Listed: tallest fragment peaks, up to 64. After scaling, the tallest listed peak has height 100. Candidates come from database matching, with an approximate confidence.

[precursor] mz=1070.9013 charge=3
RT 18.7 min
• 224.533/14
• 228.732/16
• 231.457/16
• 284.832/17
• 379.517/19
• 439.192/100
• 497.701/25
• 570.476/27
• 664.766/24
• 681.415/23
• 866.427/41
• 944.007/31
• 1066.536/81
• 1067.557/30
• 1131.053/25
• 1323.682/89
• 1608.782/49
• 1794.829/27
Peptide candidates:
* (pyro)-QVDGGLKPVFALGHSLGEVSAVSLSGALDFEK (confidence 60%)
Peak assignments: 866.427 -> y8 | 1066.536 -> y10 | 1323.682 -> y13 | 1608.782 -> y16

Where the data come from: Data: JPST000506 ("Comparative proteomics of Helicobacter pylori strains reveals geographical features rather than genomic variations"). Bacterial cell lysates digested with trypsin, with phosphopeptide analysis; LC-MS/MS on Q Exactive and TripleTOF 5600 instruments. Experimental condition: organism: Helicobacter pylori. Peptides were produced with trypsin as the protease.